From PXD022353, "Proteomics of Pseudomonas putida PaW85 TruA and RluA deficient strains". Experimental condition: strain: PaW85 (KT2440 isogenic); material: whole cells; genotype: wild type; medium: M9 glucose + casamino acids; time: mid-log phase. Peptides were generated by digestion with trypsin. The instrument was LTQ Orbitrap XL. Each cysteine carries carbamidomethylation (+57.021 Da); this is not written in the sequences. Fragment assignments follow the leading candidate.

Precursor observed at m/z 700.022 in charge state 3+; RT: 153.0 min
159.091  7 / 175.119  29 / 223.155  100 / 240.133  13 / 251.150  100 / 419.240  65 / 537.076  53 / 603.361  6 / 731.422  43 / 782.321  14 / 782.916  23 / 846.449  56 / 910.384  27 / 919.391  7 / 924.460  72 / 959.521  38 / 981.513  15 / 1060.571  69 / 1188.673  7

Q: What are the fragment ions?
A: 175.119 y1 +R | 419.240 y3 +PF | 603.361 y5 +AL | 731.422 y6 +Q | 846.449 y7 +D | 959.521 y8 +L | 1060.571 y9 +T | 1188.673 y10 +K | 924.460 y16++ | 251.150 b2 +HL | 782.321 b7 | 910.384 b8 +Q | 223.155 a2

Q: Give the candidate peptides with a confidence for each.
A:
#1 HLSEDEAQKTLDQALPFR	0.99

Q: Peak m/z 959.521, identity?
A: The ion y8 gives the peak at m/z 959.521; it corresponds to the last 8 residues (LDQALPFR), charge 1+.

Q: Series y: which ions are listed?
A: y1, y3, y5, y6, y7, y8, y9, y10 and y16.

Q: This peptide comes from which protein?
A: Adenine deaminase (PP_0591, Q88QA3), residues 140 to 157.